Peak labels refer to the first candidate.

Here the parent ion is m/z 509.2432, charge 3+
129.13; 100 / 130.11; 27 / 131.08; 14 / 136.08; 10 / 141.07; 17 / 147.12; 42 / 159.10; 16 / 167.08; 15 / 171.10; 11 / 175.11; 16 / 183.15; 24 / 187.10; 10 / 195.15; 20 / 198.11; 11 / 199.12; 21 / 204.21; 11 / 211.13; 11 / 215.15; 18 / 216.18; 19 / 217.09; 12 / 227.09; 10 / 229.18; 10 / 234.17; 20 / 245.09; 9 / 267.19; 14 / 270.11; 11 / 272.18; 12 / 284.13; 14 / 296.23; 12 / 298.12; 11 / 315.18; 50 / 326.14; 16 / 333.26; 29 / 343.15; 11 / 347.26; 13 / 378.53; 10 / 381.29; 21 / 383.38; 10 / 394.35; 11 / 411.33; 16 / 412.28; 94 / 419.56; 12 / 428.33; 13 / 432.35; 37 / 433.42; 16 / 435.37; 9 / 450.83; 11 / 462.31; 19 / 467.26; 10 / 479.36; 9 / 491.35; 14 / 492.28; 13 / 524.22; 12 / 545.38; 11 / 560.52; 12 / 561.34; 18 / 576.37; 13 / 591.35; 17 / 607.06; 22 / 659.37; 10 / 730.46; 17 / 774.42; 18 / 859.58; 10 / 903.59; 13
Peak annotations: 129.13 y1-H2O, 147.12 y1, 199.12 b2-NH3, 216.18 b2, 234.17 y2, 296.23 b3-NH3 or y5++, 347.26 y3, 462.31 y4, 591.35 y5
Proposed sequence: SKPLDQS(+79.97)VEDLSK
Certainty: very likely, 95%
Runners-up: S(+79.97)KPLDQSVEDLSK [long shot, 5%]
Modified residues: phosphorylation on S7
Molecular formula: C61H105N16O27P
Theoretical neutral mass: 1524.7073 Da
Cleavages seen: 6 of 12
Protein: Formin-like protein 1 (Fmnl1, Q9JL26)
Position in protein: 178-190
Species: Mus musculus
Precursor neutral mass: 1524.708 Da

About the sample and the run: Sample organism: Mus musculus. Spectra were acquired on Orbitrap Fusion Lumos. MS2 resolution: low (0.5 m/z tolerance).